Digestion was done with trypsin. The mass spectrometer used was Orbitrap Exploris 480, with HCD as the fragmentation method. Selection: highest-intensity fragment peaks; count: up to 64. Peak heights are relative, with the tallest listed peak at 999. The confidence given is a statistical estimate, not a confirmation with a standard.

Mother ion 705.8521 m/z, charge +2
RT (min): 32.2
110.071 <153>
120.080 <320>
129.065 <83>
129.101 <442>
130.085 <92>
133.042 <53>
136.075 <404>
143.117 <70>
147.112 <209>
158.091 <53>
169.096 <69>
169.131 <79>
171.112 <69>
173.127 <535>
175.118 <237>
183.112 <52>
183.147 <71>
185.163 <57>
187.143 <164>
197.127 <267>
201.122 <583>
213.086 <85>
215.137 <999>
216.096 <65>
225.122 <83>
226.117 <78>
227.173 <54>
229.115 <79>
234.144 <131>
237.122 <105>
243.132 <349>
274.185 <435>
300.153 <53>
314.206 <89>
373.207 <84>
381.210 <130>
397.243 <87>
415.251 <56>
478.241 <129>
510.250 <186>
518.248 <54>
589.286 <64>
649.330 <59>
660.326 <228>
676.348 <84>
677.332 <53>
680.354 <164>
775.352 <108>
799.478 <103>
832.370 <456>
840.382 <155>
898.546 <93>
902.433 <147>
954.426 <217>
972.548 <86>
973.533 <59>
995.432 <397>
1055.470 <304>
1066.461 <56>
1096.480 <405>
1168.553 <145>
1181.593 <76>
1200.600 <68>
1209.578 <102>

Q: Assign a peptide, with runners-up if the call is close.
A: EILTNC[Carbamidomethyl]GIEFSK (prob. 99%)

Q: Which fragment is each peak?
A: 215.137 = a2, 129.101 = y1-H2O, 243.132 = b2, 120.080 = immonium F, 1055.470 = y9, 954.426 = y8, 147.112 = y1, 510.250 = y4, 680.354 = y6, 840.382 = y7, 1168.553 = y10, 234.144 = y2, 381.210 = y3, 130.085 = y1-NH3, 225.122 = b2-H2O, 300.153 = internal GIE, 133.042 = immonium C(cam)

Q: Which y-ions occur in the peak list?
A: y1, y2, y3, y4, y6, y7, y8, y9 and y10.

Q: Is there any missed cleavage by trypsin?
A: Zero.

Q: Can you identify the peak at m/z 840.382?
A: Ion y7 is the peak at m/z 840.382: the last 7 residues (CGIEFSK), charge 1+.